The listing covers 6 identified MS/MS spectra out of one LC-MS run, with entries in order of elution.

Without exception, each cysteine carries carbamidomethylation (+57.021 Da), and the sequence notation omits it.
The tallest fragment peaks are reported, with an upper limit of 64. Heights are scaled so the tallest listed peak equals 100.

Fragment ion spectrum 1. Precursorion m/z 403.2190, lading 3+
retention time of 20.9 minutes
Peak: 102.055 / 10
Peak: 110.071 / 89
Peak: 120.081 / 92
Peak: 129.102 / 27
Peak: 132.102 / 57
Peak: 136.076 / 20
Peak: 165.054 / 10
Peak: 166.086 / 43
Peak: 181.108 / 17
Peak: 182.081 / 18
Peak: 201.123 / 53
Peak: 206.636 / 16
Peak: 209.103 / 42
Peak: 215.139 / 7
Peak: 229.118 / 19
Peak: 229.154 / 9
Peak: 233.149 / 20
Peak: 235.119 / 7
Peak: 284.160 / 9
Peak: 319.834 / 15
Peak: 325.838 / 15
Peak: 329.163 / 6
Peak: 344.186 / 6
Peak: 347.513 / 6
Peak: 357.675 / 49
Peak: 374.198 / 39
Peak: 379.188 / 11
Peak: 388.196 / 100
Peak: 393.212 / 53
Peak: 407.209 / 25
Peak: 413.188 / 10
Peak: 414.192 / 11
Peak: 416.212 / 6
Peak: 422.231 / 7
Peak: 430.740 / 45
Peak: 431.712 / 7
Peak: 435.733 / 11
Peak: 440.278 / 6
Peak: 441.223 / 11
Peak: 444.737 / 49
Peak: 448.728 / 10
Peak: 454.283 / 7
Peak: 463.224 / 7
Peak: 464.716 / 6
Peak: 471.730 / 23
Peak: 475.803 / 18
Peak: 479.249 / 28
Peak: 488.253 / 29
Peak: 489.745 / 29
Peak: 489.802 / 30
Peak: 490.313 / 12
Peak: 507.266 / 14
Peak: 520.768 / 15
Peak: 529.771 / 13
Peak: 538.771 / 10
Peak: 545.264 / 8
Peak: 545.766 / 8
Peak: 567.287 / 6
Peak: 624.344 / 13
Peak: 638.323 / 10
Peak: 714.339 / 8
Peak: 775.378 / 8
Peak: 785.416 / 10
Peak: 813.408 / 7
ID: HAKATEHLSTL (prob. 0.95)
Elemental formula: C52H86N16O17 | Intensity explained: 36% | Bonds covered: 6 of 10
Peak assignments:
Peak: 102.055 / 10 = imm. E
Peak: 110.071 / 89 = imm. H
Peak: 120.081 / 92 = unassigned
Peak: 129.102 / 27 = unassigned
Peak: 132.102 / 57 = y1
Peak: 136.076 / 20 = unassigned
Peak: 165.054 / 10 = unassigned
Peak: 166.086 / 43 = unassigned
Peak: 181.108 / 17 = a2
Peak: 182.081 / 18 = unassigned
Peak: 201.123 / 53 = unassigned
Peak: 206.636 / 16 = unassigned
Peak: 209.103 / 42 = b2
Peak: 215.139 / 7 = y2-H2O
Peak: 229.118 / 19 = unassigned
Peak: 229.154 / 9 = unassigned
Peak: 233.149 / 20 = y2
Peak: 235.119 / 7 = unassigned
Peak: 284.160 / 9 = unassigned
Peak: 319.834 / 15 = unassigned
Peak: 325.838 / 15 = unassigned
Peak: 329.163 / 6 = unassigned
Peak: 344.186 / 6 = unassigned
Peak: 347.513 / 6 = unassigned
Peak: 357.675 / 49 = unassigned
Peak: 374.198 / 39 = unassigned
Peak: 379.188 / 11 = b7-H2O++
Peak: 388.196 / 100 = b7++
Peak: 393.212 / 53 = unassigned
Peak: 407.209 / 25 = unassigned
Peak: 413.188 / 10 = unassigned
Peak: 414.192 / 11 = unassigned
Peak: 416.212 / 6 = unassigned
Peak: 422.231 / 7 = unassigned
Peak: 430.740 / 45 = unassigned
Peak: 431.712 / 7 = unassigned
Peak: 435.733 / 11 = b8-H2O++
Peak: 440.278 / 6 = unassigned
Peak: 441.223 / 11 = unassigned
Peak: 444.737 / 49 = b8++
Peak: 448.728 / 10 = unassigned
Peak: 454.283 / 7 = unassigned
Peak: 463.224 / 7 = unassigned
Peak: 464.716 / 6 = unassigned
Peak: 471.730 / 23 = unassigned
Peak: 475.803 / 18 = unassigned
Peak: 479.249 / 28 = b9-H2O++
Peak: 488.253 / 29 = b9++
Peak: 489.745 / 29 = unassigned
Peak: 489.802 / 30 = unassigned
Peak: 490.313 / 12 = unassigned
Peak: 507.266 / 14 = unassigned
Peak: 520.768 / 15 = unassigned
Peak: 529.771 / 13 = b10-H2O++
Peak: 538.771 / 10 = unassigned
Peak: 545.264 / 8 = unassigned
Peak: 545.766 / 8 = unassigned
Peak: 567.287 / 6 = unassigned
Peak: 624.344 / 13 = unassigned
Peak: 638.323 / 10 = b6
Peak: 714.339 / 8 = unassigned
Peak: 775.378 / 8 = b7
Peak: 785.416 / 10 = unassigned
Peak: 813.408 / 7 = unassigned

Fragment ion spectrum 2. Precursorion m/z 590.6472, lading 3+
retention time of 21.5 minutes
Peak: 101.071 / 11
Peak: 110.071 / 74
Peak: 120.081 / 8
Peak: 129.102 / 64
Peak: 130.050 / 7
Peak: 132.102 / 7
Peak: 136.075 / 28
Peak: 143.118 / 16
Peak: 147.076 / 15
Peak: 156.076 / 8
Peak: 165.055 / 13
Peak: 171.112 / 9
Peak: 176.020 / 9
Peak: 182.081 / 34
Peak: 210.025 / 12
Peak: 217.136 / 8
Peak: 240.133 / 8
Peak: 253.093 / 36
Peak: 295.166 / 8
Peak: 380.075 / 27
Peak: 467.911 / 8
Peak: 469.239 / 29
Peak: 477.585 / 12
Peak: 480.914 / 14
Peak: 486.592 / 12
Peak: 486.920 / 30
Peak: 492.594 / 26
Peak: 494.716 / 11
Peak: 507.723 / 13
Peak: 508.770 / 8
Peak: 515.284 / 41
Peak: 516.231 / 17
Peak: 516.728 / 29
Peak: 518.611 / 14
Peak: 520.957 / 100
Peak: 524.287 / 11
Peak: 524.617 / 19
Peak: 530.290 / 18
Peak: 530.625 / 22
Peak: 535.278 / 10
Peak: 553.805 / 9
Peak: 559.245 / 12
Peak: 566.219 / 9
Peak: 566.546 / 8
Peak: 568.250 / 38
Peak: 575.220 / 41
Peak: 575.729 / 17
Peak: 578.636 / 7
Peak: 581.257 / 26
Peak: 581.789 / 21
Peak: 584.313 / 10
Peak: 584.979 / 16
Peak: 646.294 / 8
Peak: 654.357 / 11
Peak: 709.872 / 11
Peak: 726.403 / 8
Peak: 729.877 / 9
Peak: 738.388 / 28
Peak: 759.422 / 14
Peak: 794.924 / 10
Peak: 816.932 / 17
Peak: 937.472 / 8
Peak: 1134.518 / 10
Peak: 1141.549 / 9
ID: HDKAQIREKPSQGIY (prob. 0.90)
Elemental formula: C77H124N24O24 | Intensity explained: 25% | Bonds covered: 6 of 14
Peak assignments:
Peak: 101.071 / 11 = imm. Q
Peak: 110.071 / 74 = imm. H
Peak: 120.081 / 8 = unassigned
Peak: 129.102 / 64 = unassigned
Peak: 130.050 / 7 = unassigned
Peak: 132.102 / 7 = unassigned
Peak: 136.075 / 28 = imm. Y
Peak: 143.118 / 16 = unassigned
Peak: 147.076 / 15 = unassigned
Peak: 156.076 / 8 = unassigned
Peak: 165.055 / 13 = unassigned
Peak: 171.112 / 9 = unassigned
Peak: 176.020 / 9 = unassigned
Peak: 182.081 / 34 = y1
Peak: 210.025 / 12 = unassigned
Peak: 217.136 / 8 = unassigned
Peak: 240.133 / 8 = unassigned
Peak: 253.093 / 36 = b2
Peak: 295.166 / 8 = y2
Peak: 380.075 / 27 = unassigned
Peak: 467.911 / 8 = unassigned
Peak: 469.239 / 29 = unassigned
Peak: 477.585 / 12 = unassigned
Peak: 480.914 / 14 = unassigned
Peak: 486.592 / 12 = unassigned
Peak: 486.920 / 30 = unassigned
Peak: 492.594 / 26 = unassigned
Peak: 494.716 / 11 = unassigned
Peak: 507.723 / 13 = unassigned
Peak: 508.770 / 8 = unassigned
Peak: 515.284 / 41 = unassigned
Peak: 516.231 / 17 = unassigned
Peak: 516.728 / 29 = unassigned
Peak: 518.611 / 14 = unassigned
Peak: 520.957 / 100 = unassigned
Peak: 524.287 / 11 = unassigned
Peak: 524.617 / 19 = unassigned
Peak: 530.290 / 18 = unassigned
Peak: 530.625 / 22 = unassigned
Peak: 535.278 / 10 = unassigned
Peak: 553.805 / 9 = b9++
Peak: 559.245 / 12 = unassigned
Peak: 566.219 / 9 = unassigned
Peak: 566.546 / 8 = unassigned
Peak: 568.250 / 38 = unassigned
Peak: 575.220 / 41 = unassigned
Peak: 575.729 / 17 = unassigned
Peak: 578.636 / 7 = unassigned
Peak: 581.257 / 26 = unassigned
Peak: 581.789 / 21 = unassigned
Peak: 584.313 / 10 = unassigned
Peak: 584.979 / 16 = p-NH3+++
Peak: 646.294 / 8 = unassigned
Peak: 654.357 / 11 = unassigned
Peak: 709.872 / 11 = b12++
Peak: 726.403 / 8 = unassigned
Peak: 729.877 / 9 = b13-NH3++
Peak: 738.388 / 28 = b13++
Peak: 759.422 / 14 = y13++
Peak: 794.924 / 10 = b14++
Peak: 816.932 / 17 = y14++
Peak: 937.472 / 8 = unassigned
Peak: 1134.518 / 10 = unassigned
Peak: 1141.549 / 9 = unassigned

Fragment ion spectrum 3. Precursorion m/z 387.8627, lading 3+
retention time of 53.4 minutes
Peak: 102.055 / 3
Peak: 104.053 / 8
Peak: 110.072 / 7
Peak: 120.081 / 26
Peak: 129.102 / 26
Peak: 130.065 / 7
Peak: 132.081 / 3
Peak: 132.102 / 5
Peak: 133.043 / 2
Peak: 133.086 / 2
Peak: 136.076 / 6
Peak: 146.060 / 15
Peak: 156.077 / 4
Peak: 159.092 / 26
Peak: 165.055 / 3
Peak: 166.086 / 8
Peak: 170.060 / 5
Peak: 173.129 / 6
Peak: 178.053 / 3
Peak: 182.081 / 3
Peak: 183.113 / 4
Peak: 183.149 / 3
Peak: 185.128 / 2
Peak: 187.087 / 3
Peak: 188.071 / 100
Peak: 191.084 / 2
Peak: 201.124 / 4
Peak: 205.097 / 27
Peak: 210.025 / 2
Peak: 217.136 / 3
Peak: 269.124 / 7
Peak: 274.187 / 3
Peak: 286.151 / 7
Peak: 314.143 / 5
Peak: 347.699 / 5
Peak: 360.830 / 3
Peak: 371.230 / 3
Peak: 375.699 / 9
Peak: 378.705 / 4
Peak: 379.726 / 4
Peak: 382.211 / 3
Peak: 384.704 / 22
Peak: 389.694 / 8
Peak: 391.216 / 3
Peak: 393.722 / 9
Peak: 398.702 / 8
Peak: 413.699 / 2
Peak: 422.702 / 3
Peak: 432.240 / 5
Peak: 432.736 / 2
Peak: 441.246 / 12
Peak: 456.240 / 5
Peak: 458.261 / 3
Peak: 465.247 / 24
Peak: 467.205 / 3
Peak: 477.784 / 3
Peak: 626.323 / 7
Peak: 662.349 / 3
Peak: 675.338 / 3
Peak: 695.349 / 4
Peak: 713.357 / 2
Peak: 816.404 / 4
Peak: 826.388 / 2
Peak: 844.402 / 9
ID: ERPKDSMIW (prob. 0.95)
Elemental formula: C51H80N14O15S | Intensity explained: 22% | Bonds covered: 5 of 8
Peak assignments:
Peak: 102.055 / 3 = a1
Peak: 104.053 / 8 = imm. M
Peak: 110.072 / 7 = unassigned
Peak: 120.081 / 26 = unassigned
Peak: 129.102 / 26 = unassigned
Peak: 130.065 / 7 = unassigned
Peak: 132.081 / 3 = unassigned
Peak: 132.102 / 5 = unassigned
Peak: 133.043 / 2 = unassigned
Peak: 133.086 / 2 = unassigned
Peak: 136.076 / 6 = unassigned
Peak: 146.060 / 15 = unassigned
Peak: 156.077 / 4 = unassigned
Peak: 159.092 / 26 = imm. W
Peak: 165.055 / 3 = unassigned
Peak: 166.086 / 8 = unassigned
Peak: 170.060 / 5 = unassigned
Peak: 173.129 / 6 = unassigned
Peak: 178.053 / 3 = unassigned
Peak: 182.081 / 3 = unassigned
Peak: 183.113 / 4 = unassigned
Peak: 183.149 / 3 = unassigned
Peak: 185.128 / 2 = unassigned
Peak: 187.087 / 3 = y1-H2O
Peak: 188.071 / 100 = unassigned
Peak: 191.084 / 2 = unassigned
Peak: 201.124 / 4 = unassigned
Peak: 205.097 / 27 = y1
Peak: 210.025 / 2 = unassigned
Peak: 217.136 / 3 = unassigned
Peak: 269.124 / 7 = b2-NH3
Peak: 274.187 / 3 = unassigned
Peak: 286.151 / 7 = b2
Peak: 314.143 / 5 = unassigned
Peak: 347.699 / 5 = unassigned
Peak: 360.830 / 3 = unassigned
Peak: 371.230 / 3 = unassigned
Peak: 375.699 / 9 = unassigned
Peak: 378.705 / 4 = unassigned
Peak: 379.726 / 4 = unassigned
Peak: 382.211 / 3 = unassigned
Peak: 384.704 / 22 = unassigned
Peak: 389.694 / 8 = unassigned
Peak: 391.216 / 3 = unassigned
Peak: 393.722 / 9 = unassigned
Peak: 398.702 / 8 = unassigned
Peak: 413.699 / 2 = b7-H2O++
Peak: 422.702 / 3 = b7++
Peak: 432.240 / 5 = unassigned
Peak: 432.736 / 2 = unassigned
Peak: 441.246 / 12 = unassigned
Peak: 456.240 / 5 = unassigned
Peak: 458.261 / 3 = unassigned
Peak: 465.247 / 24 = unassigned
Peak: 467.205 / 3 = unassigned
Peak: 477.784 / 3 = unassigned
Peak: 626.323 / 7 = b5
Peak: 662.349 / 3 = unassigned
Peak: 675.338 / 3 = unassigned
Peak: 695.349 / 4 = b6-H2O
Peak: 713.357 / 2 = b6
Peak: 816.404 / 4 = a7
Peak: 826.388 / 2 = b7-H2O
Peak: 844.402 / 9 = b7

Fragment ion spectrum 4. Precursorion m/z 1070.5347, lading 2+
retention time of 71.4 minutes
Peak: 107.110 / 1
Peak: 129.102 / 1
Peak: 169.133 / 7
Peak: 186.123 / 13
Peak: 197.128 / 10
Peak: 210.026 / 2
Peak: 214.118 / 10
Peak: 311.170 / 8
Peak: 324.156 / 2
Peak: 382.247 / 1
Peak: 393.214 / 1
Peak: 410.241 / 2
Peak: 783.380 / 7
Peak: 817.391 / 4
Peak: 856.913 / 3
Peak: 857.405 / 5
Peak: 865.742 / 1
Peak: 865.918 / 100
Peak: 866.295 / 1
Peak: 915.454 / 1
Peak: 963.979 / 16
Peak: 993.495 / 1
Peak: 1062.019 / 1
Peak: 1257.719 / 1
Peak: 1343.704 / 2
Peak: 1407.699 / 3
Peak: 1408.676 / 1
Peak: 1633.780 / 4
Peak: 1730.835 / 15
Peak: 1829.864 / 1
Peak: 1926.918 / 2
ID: NVPVPPEGSEANEELRQKF (prob. 0.90)
Elemental formula: C93H146N26O32 | Intensity explained: 90% | Bonds covered: 4 of 18
Peak assignments:
Peak: 107.110 / 1 = unassigned
Peak: 129.102 / 1 = unassigned
Peak: 169.133 / 7 = int VP-CO
Peak: 186.123 / 13 = a2
Peak: 197.128 / 10 = int VP
Peak: 210.026 / 2 = unassigned
Peak: 214.118 / 10 = b2
Peak: 311.170 / 8 = b3
Peak: 324.156 / 2 = int PPE
Peak: 382.247 / 1 = a4
Peak: 393.214 / 1 = b4-NH3
Peak: 410.241 / 2 = b4
Peak: 783.380 / 7 = unassigned
Peak: 817.391 / 4 = y14++
Peak: 856.913 / 3 = y15-H2O++
Peak: 857.405 / 5 = y15-NH3++
Peak: 865.742 / 1 = unassigned
Peak: 865.918 / 100 = y15++
Peak: 866.295 / 1 = unassigned
Peak: 915.454 / 1 = y16++
Peak: 963.979 / 16 = y17++
Peak: 993.495 / 1 = unassigned
Peak: 1062.019 / 1 = p-NH3++
Peak: 1257.719 / 1 = unassigned
Peak: 1343.704 / 2 = unassigned
Peak: 1407.699 / 3 = unassigned
Peak: 1408.676 / 1 = unassigned
Peak: 1633.780 / 4 = y14
Peak: 1730.835 / 15 = y15
Peak: 1829.864 / 1 = b17-NH3
Peak: 1926.918 / 2 = unassigned

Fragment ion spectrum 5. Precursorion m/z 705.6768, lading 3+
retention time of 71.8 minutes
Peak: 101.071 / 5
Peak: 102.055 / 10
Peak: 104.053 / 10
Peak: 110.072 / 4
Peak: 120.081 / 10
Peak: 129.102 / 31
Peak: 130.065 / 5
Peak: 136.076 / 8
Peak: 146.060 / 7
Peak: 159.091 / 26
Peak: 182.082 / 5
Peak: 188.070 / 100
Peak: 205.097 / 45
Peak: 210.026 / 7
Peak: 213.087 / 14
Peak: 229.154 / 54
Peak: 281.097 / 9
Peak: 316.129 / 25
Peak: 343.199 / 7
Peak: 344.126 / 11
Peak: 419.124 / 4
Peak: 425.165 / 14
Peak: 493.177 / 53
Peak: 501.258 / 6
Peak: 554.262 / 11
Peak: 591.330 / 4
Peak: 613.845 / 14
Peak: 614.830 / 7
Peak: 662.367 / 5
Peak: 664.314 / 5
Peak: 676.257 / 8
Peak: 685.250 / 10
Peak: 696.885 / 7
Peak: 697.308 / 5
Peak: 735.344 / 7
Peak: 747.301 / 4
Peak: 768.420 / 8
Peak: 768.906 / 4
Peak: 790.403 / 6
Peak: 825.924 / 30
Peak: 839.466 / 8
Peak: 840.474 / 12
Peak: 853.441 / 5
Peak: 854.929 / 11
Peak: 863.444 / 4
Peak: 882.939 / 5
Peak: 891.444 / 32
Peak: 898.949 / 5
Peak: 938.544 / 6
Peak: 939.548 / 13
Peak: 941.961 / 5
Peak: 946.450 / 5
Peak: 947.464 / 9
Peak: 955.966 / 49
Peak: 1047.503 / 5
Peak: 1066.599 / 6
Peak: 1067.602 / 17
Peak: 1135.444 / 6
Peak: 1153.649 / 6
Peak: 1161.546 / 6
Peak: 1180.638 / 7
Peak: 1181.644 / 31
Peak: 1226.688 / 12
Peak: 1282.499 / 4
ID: SDVGKRKVEINPPDDMEW (prob. 0.90)
Elemental formula: C91H143N25O31S | Intensity explained: 33% | Bonds covered: 5 of 17
Peak assignments:
Peak: 101.071 / 5 = unassigned
Peak: 102.055 / 10 = imm. E
Peak: 104.053 / 10 = imm. M
Peak: 110.072 / 4 = unassigned
Peak: 120.081 / 10 = unassigned
Peak: 129.102 / 31 = unassigned
Peak: 130.065 / 5 = unassigned
Peak: 136.076 / 8 = unassigned
Peak: 146.060 / 7 = unassigned
Peak: 159.091 / 26 = imm. W
Peak: 182.082 / 5 = unassigned
Peak: 188.070 / 100 = unassigned
Peak: 205.097 / 45 = y1
Peak: 210.026 / 7 = unassigned
Peak: 213.087 / 14 = unassigned
Peak: 229.154 / 54 = unassigned
Peak: 281.097 / 9 = unassigned
Peak: 316.129 / 25 = y2-H2O
Peak: 343.199 / 7 = unassigned
Peak: 344.126 / 11 = unassigned
Peak: 419.124 / 4 = unassigned
Peak: 425.165 / 14 = int PPDD
Peak: 493.177 / 53 = unassigned
Peak: 501.258 / 6 = unassigned
Peak: 554.262 / 11 = unassigned
Peak: 591.330 / 4 = unassigned
Peak: 613.845 / 14 = b11++
Peak: 614.830 / 7 = unassigned
Peak: 662.367 / 5 = b12++
Peak: 664.314 / 5 = unassigned
Peak: 676.257 / 8 = unassigned
Peak: 685.250 / 10 = int PPDDME
Peak: 696.885 / 7 = unassigned
Peak: 697.308 / 5 = unassigned
Peak: 735.344 / 7 = unassigned
Peak: 747.301 / 4 = unassigned
Peak: 768.420 / 8 = unassigned
Peak: 768.906 / 4 = unassigned
Peak: 790.403 / 6 = unassigned
Peak: 825.924 / 30 = b15++
Peak: 839.466 / 8 = unassigned
Peak: 840.474 / 12 = unassigned
Peak: 853.441 / 5 = unassigned
Peak: 854.929 / 11 = unassigned
Peak: 863.444 / 4 = unassigned
Peak: 882.939 / 5 = b16-NH3++
Peak: 891.444 / 32 = b16++
Peak: 898.949 / 5 = unassigned
Peak: 938.544 / 6 = unassigned
Peak: 939.548 / 13 = unassigned
Peak: 941.961 / 5 = unassigned
Peak: 946.450 / 5 = unassigned
Peak: 947.464 / 9 = unassigned
Peak: 955.966 / 49 = b17++
Peak: 1047.503 / 5 = unassigned
Peak: 1066.599 / 6 = unassigned
Peak: 1067.602 / 17 = unassigned
Peak: 1135.444 / 6 = unassigned
Peak: 1153.649 / 6 = unassigned
Peak: 1161.546 / 6 = unassigned
Peak: 1180.638 / 7 = unassigned
Peak: 1181.644 / 31 = unassigned
Peak: 1226.688 / 12 = b11
Peak: 1282.499 / 4 = unassigned

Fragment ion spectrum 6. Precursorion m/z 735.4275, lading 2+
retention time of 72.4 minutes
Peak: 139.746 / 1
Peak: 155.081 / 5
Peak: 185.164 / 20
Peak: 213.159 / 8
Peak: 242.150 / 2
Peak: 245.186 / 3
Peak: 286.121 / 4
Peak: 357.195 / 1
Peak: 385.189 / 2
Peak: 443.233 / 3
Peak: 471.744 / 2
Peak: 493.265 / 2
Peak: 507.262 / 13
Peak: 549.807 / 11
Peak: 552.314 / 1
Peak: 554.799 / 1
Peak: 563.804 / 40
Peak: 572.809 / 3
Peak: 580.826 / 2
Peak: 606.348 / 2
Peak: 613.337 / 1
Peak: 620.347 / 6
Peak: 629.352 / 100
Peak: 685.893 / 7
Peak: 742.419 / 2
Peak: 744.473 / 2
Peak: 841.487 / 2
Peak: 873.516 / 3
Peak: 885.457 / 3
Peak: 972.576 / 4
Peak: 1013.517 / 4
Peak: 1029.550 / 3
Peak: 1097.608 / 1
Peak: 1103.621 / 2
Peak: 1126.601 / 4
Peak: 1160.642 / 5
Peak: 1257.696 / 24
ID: VLPGMVERSKGAIL (prob. 0.99)
Elemental formula: C65H116N18O18S | Intensity explained: 68% | Bonds covered: 9 of 13
Peak assignments:
Peak: 139.746 / 1 = unassigned
Peak: 155.081 / 5 = int PG
Peak: 185.164 / 20 = a2
Peak: 213.159 / 8 = b2
Peak: 242.150 / 2 = int GAI
Peak: 245.186 / 3 = y2
Peak: 286.121 / 4 = int PGM
Peak: 357.195 / 1 = unassigned
Peak: 385.189 / 2 = int PGMV
Peak: 443.233 / 3 = unassigned
Peak: 471.744 / 2 = unassigned
Peak: 493.265 / 2 = unassigned
Peak: 507.262 / 13 = unassigned
Peak: 549.807 / 11 = unassigned
Peak: 552.314 / 1 = y10++
Peak: 554.799 / 1 = unassigned
Peak: 563.804 / 40 = unassigned
Peak: 572.809 / 3 = unassigned
Peak: 580.826 / 2 = y11++
Peak: 606.348 / 2 = unassigned
Peak: 613.337 / 1 = b12++
Peak: 620.347 / 6 = y12-H2O++
Peak: 629.352 / 100 = y12++
Peak: 685.893 / 7 = y13++
Peak: 742.419 / 2 = unassigned
Peak: 744.473 / 2 = y7
Peak: 841.487 / 2 = unassigned
Peak: 873.516 / 3 = y8
Peak: 885.457 / 3 = unassigned
Peak: 972.576 / 4 = y9
Peak: 1013.517 / 4 = unassigned
Peak: 1029.550 / 3 = unassigned
Peak: 1097.608 / 1 = b10
Peak: 1103.621 / 2 = y10
Peak: 1126.601 / 4 = unassigned
Peak: 1160.642 / 5 = y11
Peak: 1257.696 / 24 = y12

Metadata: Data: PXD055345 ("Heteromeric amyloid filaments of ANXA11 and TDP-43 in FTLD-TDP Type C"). Taxon: Homo sapiens. Protease used: chymotrypsin. For these measurements the instrument was Q Exactive Plus and fragmentation was done by HCD.